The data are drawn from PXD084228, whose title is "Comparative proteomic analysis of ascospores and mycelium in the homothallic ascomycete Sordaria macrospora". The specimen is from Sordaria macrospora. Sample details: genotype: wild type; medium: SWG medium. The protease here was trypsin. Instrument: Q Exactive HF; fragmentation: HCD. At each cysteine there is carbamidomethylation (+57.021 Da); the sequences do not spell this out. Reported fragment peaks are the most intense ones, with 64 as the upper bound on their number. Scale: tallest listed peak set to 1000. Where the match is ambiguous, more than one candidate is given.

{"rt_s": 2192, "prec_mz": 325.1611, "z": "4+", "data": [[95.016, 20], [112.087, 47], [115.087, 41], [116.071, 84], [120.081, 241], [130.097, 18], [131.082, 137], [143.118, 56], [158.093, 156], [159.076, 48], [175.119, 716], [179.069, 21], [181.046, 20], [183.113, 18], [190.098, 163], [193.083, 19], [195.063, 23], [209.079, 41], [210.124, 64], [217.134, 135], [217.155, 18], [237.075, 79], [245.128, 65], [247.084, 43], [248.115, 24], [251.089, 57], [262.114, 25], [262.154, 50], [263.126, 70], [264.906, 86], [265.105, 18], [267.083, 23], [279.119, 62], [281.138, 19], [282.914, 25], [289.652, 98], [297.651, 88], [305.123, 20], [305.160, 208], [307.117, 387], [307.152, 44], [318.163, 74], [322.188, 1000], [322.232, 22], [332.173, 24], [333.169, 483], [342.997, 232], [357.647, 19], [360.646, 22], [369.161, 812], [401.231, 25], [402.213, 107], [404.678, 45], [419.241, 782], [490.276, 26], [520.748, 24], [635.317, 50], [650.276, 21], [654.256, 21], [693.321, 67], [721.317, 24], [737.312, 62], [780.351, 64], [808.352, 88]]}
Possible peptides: {"SAVVQVDAAPFR, carrying a calcium ion in place of two protons (+37.947 Da) at an undetermined site": "probable"}
Protein: 40S ribosomal protein S8 (SMACR_06264, A0A8S8ZEW7) | Species: Sordaria macrospora | Observed mass: 1296.615 Da
Interpreted peaks:
m/z 175.119: y1
m/z 322.188: y2
m/z 419.241: y3
m/z 210.124: y3++
m/z 490.276: y4
m/z 357.647: y6++
m/z 520.748: y9++
m/z 159.076: b2
m/z 737.312: b7
m/z 808.352: b8
m/z 158.093: y1-NH3
m/z 305.160: y2-NH3
m/z 401.231: y3-H2O
m/z 402.213: y3-NH3
m/z 131.082: a2
m/z 217.134: PF-CO internal
m/z 245.128: PF internal
m/z 112.087: imm(R-NH3)
m/z 120.081: imm(F)